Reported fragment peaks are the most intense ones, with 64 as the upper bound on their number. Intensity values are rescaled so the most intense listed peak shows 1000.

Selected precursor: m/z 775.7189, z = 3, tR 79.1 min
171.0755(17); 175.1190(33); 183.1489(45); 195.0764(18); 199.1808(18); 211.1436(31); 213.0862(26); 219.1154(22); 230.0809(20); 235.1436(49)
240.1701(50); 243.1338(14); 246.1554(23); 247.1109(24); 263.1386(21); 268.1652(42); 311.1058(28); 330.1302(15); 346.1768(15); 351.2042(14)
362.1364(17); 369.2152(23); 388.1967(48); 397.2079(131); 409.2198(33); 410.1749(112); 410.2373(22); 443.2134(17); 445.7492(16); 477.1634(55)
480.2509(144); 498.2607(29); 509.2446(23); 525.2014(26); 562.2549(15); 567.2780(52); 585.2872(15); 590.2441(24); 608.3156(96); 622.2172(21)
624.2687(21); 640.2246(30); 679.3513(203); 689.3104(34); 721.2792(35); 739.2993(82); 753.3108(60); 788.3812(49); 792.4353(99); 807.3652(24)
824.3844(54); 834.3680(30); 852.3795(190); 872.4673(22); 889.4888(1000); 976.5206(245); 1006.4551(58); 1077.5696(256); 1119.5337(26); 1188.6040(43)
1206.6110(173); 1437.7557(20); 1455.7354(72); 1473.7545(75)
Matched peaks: 889.4888 [y8]; 1077.5696 [y10]; 976.5206 [y9]; 679.3513 [y6]; 852.3795 [b7]; 1206.6110 [y11]; 397.2079 [int PGIE]; 410.1749 [b3]; 792.4353 [y7]; 608.3156 [y5]; 739.2993 [b6]; 1006.4551 [b9]; 477.1634 [int M[+15.9949]VDD]; 824.3844 [a7]; 788.3812 [b7-CH4SO]; 235.1436 [a2]; 183.1489 [int IP-CO]; 1188.6040 [y11-H2O]; 268.1652 [int IPG]; 721.2792 [b6-H2O]; 175.1190 [y1]; 409.2198 [y3]; 211.1436 [int IP]; 834.3680 [b7-H2O]; 311.1058 [int YM[+15.9949]]; 1119.5337 [b10]; 525.2014 [int YM[+15.9949]VD]; 247.1109 [int M[+15.9949]V]; 509.2446 [b4]; 246.1554 [y2]; 369.2152 [int SPLA]; 219.1154 [int M[+15.9949]V-CO]; 410.2373 [int PLAQ]; 872.4673 [y8-NH3]; 263.1386 [b2]; 624.2687 [b5]; 443.2134 [int VDDI]; 362.1364 [int M[+15.9949]VD]; 330.1302 [int VDD]; 585.2872 [int PGIETS]; 346.1768 [b3-CH4SO]; 243.1338 [int IE]
Match: VYM[+15.9949]VDDIPGIETSPLAQAYAR (99%)
PTMs: oxidation on M3 | Molecular formula: C103H161N25O34S | Monoisotopic mass: 2324.1358 Da | Mass error: -0.4 ppm | Matched intensity: 81% | Backbone bonds with an ion: 17 of 20 | Protein: MGS-like domain-containing protein (SMACR_05730, A0A8S8ZBR0) | Taxon: Sordaria macrospora

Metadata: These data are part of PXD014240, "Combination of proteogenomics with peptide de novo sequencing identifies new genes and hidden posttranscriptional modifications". Material from Sordaria macrospora was analysed. Recorded for this sample: strain: R19027 (wild type); genotype: wild type; genome: PRJNA391581; material: mycelium; time: 7 days; medium: BMM liquid medium; method: trypsin digestion, pH 8. Proteins were subjected to digestion with trypsin.